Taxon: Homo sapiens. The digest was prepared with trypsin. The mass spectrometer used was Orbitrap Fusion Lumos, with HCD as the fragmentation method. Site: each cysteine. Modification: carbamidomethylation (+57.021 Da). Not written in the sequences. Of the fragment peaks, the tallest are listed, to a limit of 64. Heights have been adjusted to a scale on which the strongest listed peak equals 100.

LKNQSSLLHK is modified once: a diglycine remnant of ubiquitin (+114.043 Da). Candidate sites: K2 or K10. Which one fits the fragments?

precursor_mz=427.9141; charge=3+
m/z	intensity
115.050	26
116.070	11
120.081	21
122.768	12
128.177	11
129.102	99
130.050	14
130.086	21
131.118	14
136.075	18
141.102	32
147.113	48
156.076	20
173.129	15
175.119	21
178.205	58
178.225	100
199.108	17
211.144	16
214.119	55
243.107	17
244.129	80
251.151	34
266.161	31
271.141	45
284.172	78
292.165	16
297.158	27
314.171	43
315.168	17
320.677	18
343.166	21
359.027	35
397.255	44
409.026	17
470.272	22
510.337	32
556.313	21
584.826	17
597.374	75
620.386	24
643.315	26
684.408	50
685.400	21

Take y_2 at 284.172, y_5 at 597.374 and y_6 at 684.408: this evidence fits K2 and not K10. Site: K2. Peptide: LK(gg)NQSSLLHK.

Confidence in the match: 99%
Fragment ions: 129.102: y_1-H2O | 130.086: y_1-NH3 | 147.113: y_1 | 266.161: y_2-H2O | 284.172: y_2 | 397.255: y_3 | 470.272: b_3 | 510.337: y_4 | 584.826: y_9²⁺ | 597.374: y_5 | 684.408: y_6